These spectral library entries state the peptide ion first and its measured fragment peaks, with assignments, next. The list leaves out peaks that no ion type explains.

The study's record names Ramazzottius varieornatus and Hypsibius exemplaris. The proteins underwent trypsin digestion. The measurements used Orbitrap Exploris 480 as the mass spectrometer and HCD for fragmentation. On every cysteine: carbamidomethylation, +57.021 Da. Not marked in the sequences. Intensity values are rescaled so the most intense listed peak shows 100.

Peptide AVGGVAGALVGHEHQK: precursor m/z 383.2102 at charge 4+
157.097,8 = int VG
157.134,18 = int AL-CO
171.113,32 = b2
185.129,9 = int AL
185.165,29 = int LV-CO
195.088,9 = int GH
200.103,21 = int AGA
213.161,7 = int LV
214.119,39 = int VGG
228.135,10 = b3
242.150,32 = int GAL
257.161,32 = y2-H2O
258.143,17 = y2-NH3
266.125,8 = int HQ
275.170,15 = y2
285.156,58 = b4
313.186,14 = int VGGV
339.672,19 = y5(2+)
359.669,9 = y6-NH3(2+)
368.180,41 = y6(2+)
412.229,27 = y3
417.715,80 = y7(2+)
461.190,10 = int GHEH
474.257,53 = y8(2+)
509.776,16 = y9(2+)
512.285,7 = b7
538.287,62 = y10(2+)
541.277,28 = y4
573.804,41 = y11(2+)
678.330,16 = y5
735.353,100 = y6
817.399,6 = y7-NH3
834.422,49 = y7
947.499,9 = y8
Estimated probability: 99%